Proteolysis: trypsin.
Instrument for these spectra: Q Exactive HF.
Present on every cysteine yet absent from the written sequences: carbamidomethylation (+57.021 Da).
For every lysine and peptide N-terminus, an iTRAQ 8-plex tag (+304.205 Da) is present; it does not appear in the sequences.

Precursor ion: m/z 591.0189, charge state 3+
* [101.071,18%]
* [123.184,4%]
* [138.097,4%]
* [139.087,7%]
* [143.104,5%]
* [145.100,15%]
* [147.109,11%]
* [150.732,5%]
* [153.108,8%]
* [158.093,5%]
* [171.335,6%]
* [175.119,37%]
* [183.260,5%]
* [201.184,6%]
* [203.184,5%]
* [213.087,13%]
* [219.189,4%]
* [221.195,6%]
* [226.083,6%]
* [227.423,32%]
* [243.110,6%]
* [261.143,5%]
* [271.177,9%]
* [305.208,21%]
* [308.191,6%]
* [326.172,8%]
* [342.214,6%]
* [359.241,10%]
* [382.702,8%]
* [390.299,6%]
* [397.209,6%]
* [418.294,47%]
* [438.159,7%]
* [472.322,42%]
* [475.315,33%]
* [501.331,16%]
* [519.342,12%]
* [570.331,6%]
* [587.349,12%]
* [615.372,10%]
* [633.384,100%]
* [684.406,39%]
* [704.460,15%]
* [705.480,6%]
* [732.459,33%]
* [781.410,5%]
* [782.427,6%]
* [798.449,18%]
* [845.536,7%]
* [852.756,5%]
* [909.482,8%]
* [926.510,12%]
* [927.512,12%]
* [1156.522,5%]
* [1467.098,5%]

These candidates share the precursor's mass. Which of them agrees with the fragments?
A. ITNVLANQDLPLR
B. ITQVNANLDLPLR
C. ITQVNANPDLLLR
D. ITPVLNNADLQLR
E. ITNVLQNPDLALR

E, which is ITNVLQNPDLALR.

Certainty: near certain
Fragment assignments:
m/z 101.071: Q immonium
m/z 158.093: y1-NH3
m/z 175.119: y1
m/z 213.087: int PD
m/z 243.110: int QN
m/z 271.177: y2-NH3
m/z 326.172: int PDL
m/z 342.214: y3-NH3
m/z 359.241: y3
m/z 390.299: a1
m/z 397.209: int PDLA
m/z 418.294: b1
m/z 472.322: y4
m/z 501.331: b2-H2O
m/z 519.342: b2
m/z 570.331: y5-NH3
m/z 587.349: y5
m/z 615.372: b3-H2O
m/z 633.384: b3
m/z 684.406: y6
m/z 704.460: a4
m/z 732.459: b4
m/z 781.410: y7-NH3
m/z 798.449: y7
m/z 845.536: b5
m/z 909.482: y8-NH3
m/z 926.510: y8
m/z 927.512: y8 iso1